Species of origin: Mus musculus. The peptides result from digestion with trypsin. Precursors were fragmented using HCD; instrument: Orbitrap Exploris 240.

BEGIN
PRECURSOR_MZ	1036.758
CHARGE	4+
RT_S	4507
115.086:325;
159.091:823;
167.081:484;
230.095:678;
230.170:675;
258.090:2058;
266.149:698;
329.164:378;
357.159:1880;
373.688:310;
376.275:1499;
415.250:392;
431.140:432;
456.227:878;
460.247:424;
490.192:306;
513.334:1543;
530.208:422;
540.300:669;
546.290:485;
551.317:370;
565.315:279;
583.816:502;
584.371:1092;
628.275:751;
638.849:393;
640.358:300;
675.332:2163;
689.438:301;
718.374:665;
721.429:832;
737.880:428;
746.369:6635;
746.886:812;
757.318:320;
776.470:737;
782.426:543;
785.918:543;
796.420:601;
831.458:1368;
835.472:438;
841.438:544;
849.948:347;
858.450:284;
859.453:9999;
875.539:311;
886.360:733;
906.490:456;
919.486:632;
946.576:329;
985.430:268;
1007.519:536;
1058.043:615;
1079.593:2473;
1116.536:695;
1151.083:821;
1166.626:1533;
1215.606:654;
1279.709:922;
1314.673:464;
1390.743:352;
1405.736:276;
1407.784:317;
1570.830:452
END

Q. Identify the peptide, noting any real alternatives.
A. (+229.16)-GQMEAIPC(+57.02)VVGDEEVWTSDIQYQLSPFNHAHK(+229.16)
Estimated confidence: 0.90

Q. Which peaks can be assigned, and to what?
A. b6 at 859.453, b5 at 746.369, y7 at 1079.593, b4 at 675.332, internal-PC(+57.02) at 258.090, internal-PC(+57.02)V at 357.159, y2 at 513.334, y8 at 1166.626, y1 at 376.275, a6 at 831.458, y3 at 584.371, y9 at 1279.709, internal-PC(+57.02)VV at 456.227, y4 at 721.429, W immonium at 159.091, y17++ at 1151.083, internal-PC(+57.02)VVGD at 628.275, b8 at 1116.536, internal-PC(+57.02)-CO at 230.095, intact tag at 230.170, y7++ at 540.300, a5 at 718.374, b9 at 1215.606, y16++ at 1058.043, b6-H2O at 841.438, y11++ at 785.918, y15++ at 1007.519, y8++ at 583.816, b3 at 546.290, b10 at 1314.673, y13++ at 906.490, y11 at 1570.830, y5 at 835.472, internal-GDEE at 431.140, b2 at 415.250, y10-NH3 at 1390.743, y12++ at 849.948, internal-WTSD at 490.192, y9++ at 640.358
Likely co-fragmented peptide: (+229.16)-LFYEHPIFSEVISDQEAVSALEK(+229.16) (3+), giving y4 at 689.438, y5 at 776.470, b4 at 782.426, y6 at 875.539, b5 at 919.486, y7 at 946.576, y11 at 1405.736